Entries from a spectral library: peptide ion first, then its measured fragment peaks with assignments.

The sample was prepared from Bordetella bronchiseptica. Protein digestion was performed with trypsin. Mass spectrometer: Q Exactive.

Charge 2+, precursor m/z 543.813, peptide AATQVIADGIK
	101.0717   347 Imm-Q
	102.0552   98
	104.5123   177
	110.0715   132
	115.0870   724 a2
	119.0819   453
	127.0868   78
	129.1026   704 y1-H2O
	130.0865   327 y1-NH3
	136.0760   79
	143.0819   594 b2
	143.1179   225 internal GI-CO
	147.1131   430 y1
	155.0823   219 internal AT-H2O
	171.1130   239 internal GI
	173.0923   381 internal AT
	175.1186   94
	183.0764   146
	183.1123   143
	185.1653   173 internal VI-CO
	195.0771   130
	199.1077   106
	200.1393   119 internal QV-CO
	201.0875   368
	212.1039   354 internal TQ-H2O
	213.1604   142 internal VI
	226.1187   187 b3-H2O
	228.1341   112 internal QV
	230.1137   716 internal TQ
	243.1446   142
	244.0931   91 internal ADG
	244.1284   164 b3
	254.1493   73
	260.1964   130 y2
	261.1563   74
	270.1813   201
	272.1609   110
	282.1461   91
	284.1969   150 internal VIA
	296.1982   75
	300.1542   107 internal IAD
	301.1848   80
	311.1718   156 internal TQV-H2O
	317.2186   627 y3
	329.1810   200 internal TQV
	339.1651   77
	341.2185   85 internal QVI
	354.1772   189 b4-H2O
	357.1776   157 internal IADG
	399.2245   73 internal VIAD
	418.0790   83
	432.2472   301 y4
	442.2664   183 internal TQVI
	456.2467   91
	503.2820   676 y5
	555.3493   81
	570.3611   156
	616.3665   888 y6
	683.4426   122
	715.4344   1000 y7
	826.4630   228 y8-NH3
	843.4880   195 y8
	944.5413   122 y9
	945.5179   75
Match confidence: 99%

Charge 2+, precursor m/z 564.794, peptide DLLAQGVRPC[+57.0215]
	101.0712   108 Imm-Q
	102.0553   63
	104.4254   52
	110.0716   157
	112.0870   62 Imm-R-NH3
	115.0869   60
	120.0810   122
	129.1021   165 internal GV-CO
	130.0861   47
	136.0754   65
	141.1019   52
	143.1175   68
	147.1124   71
	157.0966   28 internal GV
	157.1329   98 internal LA-CO
	158.0920   43
	159.0916   30
	171.1121   60
	171.1488   161
	173.0914   34
	175.1196   127
	179.0483   73 y1
	183.1126   80
	185.1285   124 internal LA
	185.1644   58
	199.1441   196
	199.1802   82 internal LL-CO
	200.1027   42 internal AQ
	201.1231   1000 a2
	213.1592   50
	227.1740   29 internal LL
	229.1178   873 b2
	239.1501   38
	246.1554   29
	257.1227   32 internal AQG
	263.1042   46
	276.1007   367 y2
	291.1672   29
	297.1819   33
	312.2266   46
	313.1947   61
	342.2012   234 b3
	348.1881   36
	413.2386   32 b4
	415.1758   66 y3-NH3
	417.7065   39
	424.2290   56
	432.2006   113 y3
	435.2179   58
	512.2900   42
	531.2718   67 y4
	588.2911   489 y5
	605.3172   61
	657.3757   35
	698.3388   42
	699.3231   141 y6-NH3
	706.3719   158
	716.3492   406 y6
	752.3499   50
	787.3865   653 y7
	819.4514   52
	853.4855   45 b8
	900.4709   168 y8
	932.5330   49 b9-H2O
Match confidence: 99%

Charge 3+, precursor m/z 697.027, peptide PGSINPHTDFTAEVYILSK
	101.0714   118
	102.0554   88 Imm-E
	104.3964   74
	110.0716   448 Imm-H
	120.0810   1000 Imm-F
	127.0867   116 a2
	129.1024   609 y1-H2O
	130.0656   69
	130.0864   185 y1-NH3
	136.0757   562 Imm-Y
	143.1180   233
	147.1127   296 y1
	155.0815   175 b2
	157.0978   114
	157.1335   104
	159.0915   102
	169.0970   99
	171.1129   113
	173.1284   810
	175.0865   70
	175.1190   316
	183.1492   79
	185.1283   73
	186.1231   108
	187.1083   62
	187.1443   72
	197.1281   70
	199.1806   74
	200.1392   84
	201.1233   341
	214.1185   70 a3
	219.1488   102
	228.1342   83
	234.1444   208 y2
	242.1133   81 b3
	242.1494   65
	244.1285   68
	258.1441   388 internal GSI
	260.1960   68
	276.1342   118
	288.2020   65
	300.1539   70 internal AEV
	329.2179   77 y3-H2O
	338.1820   75
	347.2294   161 y3
	452.2123   76 b5-NH3
	460.3126   68 y4
	469.2416   78 b5
	473.2838   117
	575.2673   66 b11-H2O(2+)
	586.3657   103
	684.3101   134 b13(2+)
	687.4147   206
	734.3573   70
	762.3793   68
	774.8954   80
	834.4826   87
	861.4446   63
	948.5242   96
	1035.5590   333
	1036.5586   343
	1046.5211   75
	1191.6516   142
	1192.6483   221
Match confidence: 99%

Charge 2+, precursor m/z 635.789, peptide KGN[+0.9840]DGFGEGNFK
	101.0713   102
	101.1077   91 a1
	102.0558   51 Imm-E
	104.5995   92
	104.6058   44
	110.0718   461
	115.0871   223
	120.0811   498 Imm-F
	127.0866   41
	129.1026   1000 y1-H2O
	130.0865   338 y1-NH3
	136.0762   239
	141.1027   152
	143.0818   346
	143.1180   53
	147.1129   366 y1
	157.0978   69
	157.1338   54
	159.0764   44
	159.0916   84
	166.0616   71
	168.1125   41 b2-H2O
	169.0976   197 b2-NH3
	175.1195   275
	186.1237   95 b2
	187.0717   94
	187.1091   45
	199.1078   66
	204.1342   84
	214.1185   241
	226.1194   45
	237.1342   115
	244.0927   43 internal GEG
	253.0928   62
	262.1407   41
	277.1502   40 y2-NH3
	283.1424   67 b3-H2O
	285.1571   44
	294.1826   144 y2
	301.1203   42
	301.1518   220 b3
	358.1363   44 internal GEGN
	366.1761   46
	391.1997   42 y3-NH3
	399.1977   100
	416.1796   49 b4
	418.4314   42
	465.2446   127 y4
	514.2266   77
	620.2689   57 b6
	627.3014   57
	651.3124   136 y6
	806.3300   55 b8
	855.3926   189 y8
	870.4161   74
	876.4229   66
	920.4294   54
	970.4276   135 y9
	977.3978   96 b10
	985.4531   49
	1034.5194   76
	1085.4473   83 y10
	1125.4532   44 y11-NH3
	1142.4819   222 y11
Match confidence: 99%

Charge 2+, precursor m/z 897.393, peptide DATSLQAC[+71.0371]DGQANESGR
	101.0715   260 Imm-Q
	110.0717   241
	129.1027   167
	136.0757   182
	147.0587   129
	158.0932   147 y1-NH3
	159.0766   416 a2
	171.0766   264 internal TS-H2O
	173.0926   203 internal AT
	173.1289   239 internal SL-CO
	175.1193   328 y1
	187.0717   778 b2
	189.0869   118 internal TS
	200.1033   117 internal QA
	201.1242   215 internal SL
	204.1342   103
	224.1022   105
	232.1404   235 y2
	242.1131   181
	242.1501   177 internal LQ
	252.0978   108
	270.1083   418 b3-H2O
	284.1605   106
	288.1196   379 b3
	298.1386   98
	319.1732   497 y3
	321.1186   117
	329.1832   122 internal SLQ
	339.1303   720
	347.1006   105 internal C[+71.0371]DG
	356.1838   128
	357.1428   745 b4-H2O
	358.1379   97
	369.1783   168
	375.1513   204 b4
	424.2175   100
	425.2053   129
	442.2299   127
	448.2119   349 y4
	452.2140   123
	460.2388   129 a5
	468.2428   131
	470.2276   397 b5-H2O
	485.1976   87
	488.2331   107 b5
	518.2759   85
	547.2734   110
	562.2585   370 y5
	598.2816   96 b6-H2O
	633.2946   490 y6
	669.3163   132 b7-H2O
	818.3743   1000 y8
	833.4503   138
	933.4068   490 y9
	1046.5321   389
	1050.3971   100
	1107.4507   952 y10
	1178.4874   989 y11
	1180.4833   273
	1220.5979   95
	1288.5389   162 y12-H2O
	1289.5275   366 y12-NH3
	1306.5353   587 y12
	1397.5742   97
Match confidence: 90%

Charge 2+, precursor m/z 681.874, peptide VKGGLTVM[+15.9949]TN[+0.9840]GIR
	101.0713   21
	102.0553   16
	104.5506   24
	110.0719   52
	112.0870   15 Imm-R-NH3
	115.0872   12
	120.0810   22
	129.1025   1000
	130.0864   24
	136.0755   25
	141.1020   15
	143.1179   23
	147.1125   33
	158.0925   21 y1-NH3
	159.0758   11
	171.1122   13
	175.1194   89 y1
	183.1127   15
	183.1496   23
	186.1236   15
	193.0972   15
	201.1232   36
	210.0262   12
	211.1442   35 b2-NH3
	214.1183   24
	226.1192   15
	228.1340   17 internal GGL
	228.1704   68 b2
	229.1186   14
	268.1643   11 b3-NH3
	271.1395   35
	272.1717   29
	274.1873   11
	285.1927   11 b3
	345.2244   294 y3
	356.2284   33 internal KGGL
	384.2226   34
	414.2468   11
	418.1791   12
	418.2330   12
	427.3040   11
	442.2403   18 y4-H2O
	460.2507   59 y4
	506.2344   11
	544.2757   16 y5-NH3
	556.3441   12 b6
	561.2969   19 y5
	600.3430   45 y12-CH4SO(2+)
	632.3425   63 y12(2+)
	644.3346   40 y6-CH4SO
	649.8745   23 precursor-CH4SO(2+)
	654.4403   11
	708.3349   43 y6
	743.4061   30 y7-CH4SO
	807.4020   36 y7
	844.4556   76 y8-CH4SO
	908.4553   65 y8
	1014.5582   31 y10-CH4SO
	1018.5353   11 b10
	1021.5375   13 y9
	1071.5793   209 y11-CH4SO
	1078.5493   34 y10
	1117.5629   14 y11-H2O
	1135.5781   153 y11
Match confidence: 99%